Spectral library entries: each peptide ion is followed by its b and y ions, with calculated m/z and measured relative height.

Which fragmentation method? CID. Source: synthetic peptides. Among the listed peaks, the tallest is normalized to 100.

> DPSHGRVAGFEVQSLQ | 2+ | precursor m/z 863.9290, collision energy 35
260.160	1	y2
300.119	1	b3
347.193	1	y3
437.178	1	b4
439.217	1	b9++
475.251	3	y4
494.199	1	b5
512.752	1	b10++
574.320	2	y5
577.273	3	b11++
626.807	4	b12++
650.300	2	b6
690.836	18	b13++
703.362	2	y6
714.373	11	y13++
734.352	21	b14++
749.369	6	b7
757.889	10	y14++
790.894	38	b15++
806.416	100	y15++
820.406	14	b8
850.430	2	y7
877.427	1	b9
907.452	4	y8
978.489	3	y9
1024.496	10	b10
1077.557	1	y10
1153.538	8	b11
1233.659	1	y11
1252.607	10	b12
1290.680	6	y12
1380.666	4	b13
1427.739	1	y13
1467.698	1	b14
1514.771	1	y14
1580.782	1	b15

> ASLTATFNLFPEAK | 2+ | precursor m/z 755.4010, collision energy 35
218.150	3	y2
272.160	1	b3
347.193	1	y3
373.208	3	b4
444.245	100	y4
483.258	1	y8++
533.782	1	y9++
545.293	4	b6
569.301	1	y10++
591.314	47	y5
619.824	7	y11++
676.366	9	y12++
692.361	3	b7
704.398	9	y6
719.882	1	y13++
806.404	3	b8
818.441	24	y7
919.488	18	b9
965.509	27	y8
1066.557	76	y9
1137.594	15	y10
1163.609	2	b11
1238.642	7	y11
1292.652	4	b12
1351.726	1	y12
1363.689	4	b13

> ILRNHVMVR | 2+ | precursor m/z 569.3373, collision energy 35
175.119	32	y1
227.175	14	b2
249.163	2	b4++
274.187	12	y2
317.693	6	b5++
321.181	2	y5++
367.227	34	b6++
378.203	7	y6++
383.277	28	b3
405.228	26	y3
432.747	77	b7++
456.253	28	y7++
482.281	61	b8++
497.319	28	b4
504.296	82	y4
512.795	9	y8++
634.378	27	b5
641.355	41	y5
733.447	34	b6
755.398	64	y6
864.487	34	b7
911.499	2	y7
963.556	100	b8

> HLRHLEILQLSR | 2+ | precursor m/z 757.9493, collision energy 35
251.150	16	b2
262.151	4	y2
365.235	6	y6++
375.235	5	y3
393.722	5	b6++
407.251	18	b3
450.264	14	b7++
486.298	3	y8++
503.294	7	y4
506.806	15	b8++
544.310	6	b4
554.827	3	y9++
570.835	40	b9++
616.378	11	y5
627.378	14	b10++
632.878	36	y10++
657.394	13	b5
670.893	9	b11++
689.420	18	y11++
729.462	63	y6
786.437	46	b6
858.504	20	y7
899.521	11	b7
971.588	26	y8
1012.605	19	b8
1108.647	100	y9
1140.664	11	b9
1253.748	5	b10
1264.748	1	y10
1340.780	8	b11

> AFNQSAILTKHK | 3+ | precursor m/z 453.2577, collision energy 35
142.589	1	y2++
147.113	1	y1
206.637	1	y3++
219.113	21	b2
257.161	1	y4++
284.172	2	y2
313.703	2	y5++
333.156	2	b3
370.245	1	y6++
405.763	2	y7++
412.267	1	y3
449.279	1	y8++
461.214	1	b4
513.309	10	y9++
513.314	10	y4
537.801	1	b10++
570.330	100	y10++
606.330	2	b11++
619.283	1	b6
626.398	2	y5
643.864	14	y11++
732.367	1	b7
739.482	1	y6
810.520	1	y7
845.452	1	b8
897.552	1	y8
946.499	1	b9
1074.594	1	b10

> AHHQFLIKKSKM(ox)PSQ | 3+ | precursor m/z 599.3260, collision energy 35
209.103	12	b2
234.108	1	y2
311.148	1	b5++
331.161	4	y3
346.162	2	b3
347.165	2	y6++
367.690	2	b6++
411.213	3	y7++
424.232	2	b7++
474.221	1	b4
475.260	4	y8++
478.197	2	y4
488.280	1	b8++
552.327	7	b9++
588.344	13	y10++
606.292	1	y5
621.289	1	b5
659.891	3	b11++
661.879	1	y11++
693.324	8	y6
725.908	9	y12++
733.408	2	b12++
734.373	4	b6
794.437	100	y13++
821.419	7	y7
825.451	5	b14++
847.457	6	b7
862.967	1	y14++
949.514	1	y8
975.552	2	b8
1062.598	1	y9
1103.647	1	b9
1175.682	1	y10
1190.679	1	b10
1318.774	1	b11
1322.750	1	y11